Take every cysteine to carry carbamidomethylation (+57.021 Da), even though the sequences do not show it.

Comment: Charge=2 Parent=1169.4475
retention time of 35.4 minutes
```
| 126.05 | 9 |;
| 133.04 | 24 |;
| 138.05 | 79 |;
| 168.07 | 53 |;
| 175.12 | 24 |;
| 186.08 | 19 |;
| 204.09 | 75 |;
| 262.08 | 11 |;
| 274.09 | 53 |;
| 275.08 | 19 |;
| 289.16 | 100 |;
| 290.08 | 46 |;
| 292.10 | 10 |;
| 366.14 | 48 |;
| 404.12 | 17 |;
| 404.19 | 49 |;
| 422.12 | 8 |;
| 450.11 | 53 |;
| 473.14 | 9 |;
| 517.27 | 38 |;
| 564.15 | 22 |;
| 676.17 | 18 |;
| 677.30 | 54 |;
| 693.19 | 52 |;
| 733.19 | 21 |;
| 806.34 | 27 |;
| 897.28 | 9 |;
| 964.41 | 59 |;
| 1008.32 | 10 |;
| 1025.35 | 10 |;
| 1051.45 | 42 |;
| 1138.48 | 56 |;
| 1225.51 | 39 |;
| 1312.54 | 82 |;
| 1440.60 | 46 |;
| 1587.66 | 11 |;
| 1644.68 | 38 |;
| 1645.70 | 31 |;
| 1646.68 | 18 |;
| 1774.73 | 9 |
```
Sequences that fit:
* CECNEGFQSSSSGTECLDNR selected as M+1 (90%)
Modified residues: only the fixed ones
Formula: C88H137N29O40S3
Theoretical neutral mass: 2335.8740 Da
Matched intensity: 71%
Bond coverage: 17 of 19
Species: Homo sapiens
Explained peaks:
a1 133.04
y1 175.12
a2 262.08
CN internal 275.08
y2 289.16
b2 290.08
ECN internal 404.12
y3 404.19
a3 422.12
b3 450.11
y4 517.27
b4 564.15
b5-NH3 676.17
y5 677.30
b5 693.19
b6-NH3 733.19
y6 806.34
b7 897.28
y8 964.41
b8-NH3 1008.32
b8 1025.35
y9 1051.45
y10 1138.48
y11 1225.51
y12 1312.54
y13 1440.60
y14 1587.66
y15 1644.68

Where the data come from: Sample: Homo sapiens. Conditions of this sample: method: strong cation exchange fractionation; extract: strong cation exchange peptide fraction; fraction: SCX fraction 2. Digestion was done with trypsin. Fragmentation type: HCD.